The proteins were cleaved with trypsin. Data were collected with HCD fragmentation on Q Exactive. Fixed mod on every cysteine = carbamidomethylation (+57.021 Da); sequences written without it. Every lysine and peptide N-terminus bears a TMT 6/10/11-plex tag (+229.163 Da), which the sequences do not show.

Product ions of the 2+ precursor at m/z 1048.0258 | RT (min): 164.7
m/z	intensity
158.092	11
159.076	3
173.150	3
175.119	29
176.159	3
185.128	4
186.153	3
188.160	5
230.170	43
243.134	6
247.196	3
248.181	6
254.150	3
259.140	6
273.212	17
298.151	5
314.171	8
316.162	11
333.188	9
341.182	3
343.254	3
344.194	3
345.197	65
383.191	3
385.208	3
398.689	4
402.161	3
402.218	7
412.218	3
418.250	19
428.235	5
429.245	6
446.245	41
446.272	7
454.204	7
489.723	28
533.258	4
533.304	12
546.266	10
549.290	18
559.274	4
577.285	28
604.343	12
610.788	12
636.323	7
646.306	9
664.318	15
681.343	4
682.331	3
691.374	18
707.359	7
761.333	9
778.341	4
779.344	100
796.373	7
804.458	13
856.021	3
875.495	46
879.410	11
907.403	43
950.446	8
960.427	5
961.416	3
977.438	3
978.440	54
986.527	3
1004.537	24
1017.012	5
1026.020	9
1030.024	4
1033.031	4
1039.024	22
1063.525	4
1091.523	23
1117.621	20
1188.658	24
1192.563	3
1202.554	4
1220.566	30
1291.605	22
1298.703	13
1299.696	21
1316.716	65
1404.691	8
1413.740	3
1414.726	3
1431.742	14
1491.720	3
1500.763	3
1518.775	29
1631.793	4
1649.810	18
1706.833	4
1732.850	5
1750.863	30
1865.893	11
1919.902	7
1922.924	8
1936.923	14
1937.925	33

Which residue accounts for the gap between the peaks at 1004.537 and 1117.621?
Observed difference: 113.084. Matching residue: leucine or isoleucine (L/I). Residue mass: 113.084.

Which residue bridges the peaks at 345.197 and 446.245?
They sit 101.048 apart, and that matches threonine (T) (residue mass 101.048).

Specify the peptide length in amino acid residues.
18 residues in total.

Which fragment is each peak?
y1-17 at 158.092; int. SA at 159.076; y1 at 175.119; int. AL at 185.128; intact tag at 230.170; int. LE at 243.134; y2-17 at 259.140; int. ALE at 314.171; y3-17 at 316.162; y3 at 333.188; b1 at 345.197; int. ALEA at 385.208; int. SDQA at 402.161; a2 at 418.250; b2-18 at 428.235; y4-17 at 429.245; b2 at 446.245; y4 at 446.272; y5 at 533.304; a3 at 549.290; b3-18 at 559.274; b3 at 577.285; y6 at 604.343; a4 at 636.323; b4-18 at 646.306; b4 at 664.318; y7 at 691.374; b5-18 at 761.333; b5 at 779.344; y8 at 804.458; y9 at 875.495; a6 at 879.410; b6 at 907.403; a7 at 950.446; b7-18 at 960.427; b7-17 at 961.416; b7 at 978.440; y10-18 at 986.527; y10 at 1004.537; prec-18^2 at 1039.024; a8 at 1063.525; b8 at 1091.523; y11 at 1117.621; y12 at 1188.658; b9-18 at 1202.554; b9 at 1220.566; b10 at 1291.605; y13-18 at 1298.703; y13-17 at 1299.696; y13 at 1316.716; b11 at 1404.691; y14-18 at 1413.740; y14-17 at 1414.726; y14 at 1431.742; b12 at 1491.720; y15-18 at 1500.763; y15 at 1518.775; y17-18 at 1732.850; y17 at 1750.863

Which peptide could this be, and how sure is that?
DTMSDQALEALSASLGTR [99%]